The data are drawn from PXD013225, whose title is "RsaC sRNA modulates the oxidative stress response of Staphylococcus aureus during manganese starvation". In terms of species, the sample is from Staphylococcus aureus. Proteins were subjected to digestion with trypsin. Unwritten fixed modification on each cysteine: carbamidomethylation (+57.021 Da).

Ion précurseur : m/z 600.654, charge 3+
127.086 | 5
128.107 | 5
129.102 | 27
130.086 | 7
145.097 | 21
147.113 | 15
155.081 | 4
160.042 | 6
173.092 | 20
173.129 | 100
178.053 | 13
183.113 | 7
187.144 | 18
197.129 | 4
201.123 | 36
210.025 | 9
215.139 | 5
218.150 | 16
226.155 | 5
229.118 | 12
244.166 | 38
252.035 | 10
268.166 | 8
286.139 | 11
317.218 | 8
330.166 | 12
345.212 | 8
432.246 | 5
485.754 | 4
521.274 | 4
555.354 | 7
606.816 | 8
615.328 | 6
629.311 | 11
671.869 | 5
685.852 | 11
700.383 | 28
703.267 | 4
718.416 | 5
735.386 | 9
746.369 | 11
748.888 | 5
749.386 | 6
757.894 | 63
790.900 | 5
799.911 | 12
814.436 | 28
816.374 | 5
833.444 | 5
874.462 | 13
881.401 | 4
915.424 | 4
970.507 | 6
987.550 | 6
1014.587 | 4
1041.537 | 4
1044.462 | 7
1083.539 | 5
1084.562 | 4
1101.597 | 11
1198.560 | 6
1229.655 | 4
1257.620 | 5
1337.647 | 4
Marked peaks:
147.113 → y1
218.150 → y2
317.218 → y3
432.246 → y4
746.369 → y7
874.462 → y8
987.550 → y9
1101.597 → y10
1229.655 → y11
615.328 → y11(2+)
671.869 → y12(2+)
700.383 → y13(2+)
757.894 → y14(2+)
814.436 → y15(2+)
173.092 → b2
129.102 → y1-H2O
130.086 → y1-NH3
201.123 → y2-NH3
1084.562 → y10-NH3
606.816 → y11-NH3(2+)
748.888 → y14-H2O(2+)
749.386 → y14-NH3(2+)
155.081 → b2-H2O
268.166 → b3-H2O
145.097 → a2
187.144 → TI-CO internal
197.129 → TI-H2O internal
215.139 → TI internal
229.118 → ID internal
286.139 → IDG internal
330.166 → TID internal
Match: ATIDGLQNLKNAEDVAK
Reliability: firm, 99%
Mods: none | Formula: C76H130N22O28 | Calculated mass: 1798.9425 Da | Share of listed intensity explained: 56% | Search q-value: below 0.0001 | Protein match: Small ribosomal subunit protein uS5 (rpsE, P66578) | Location: 139-155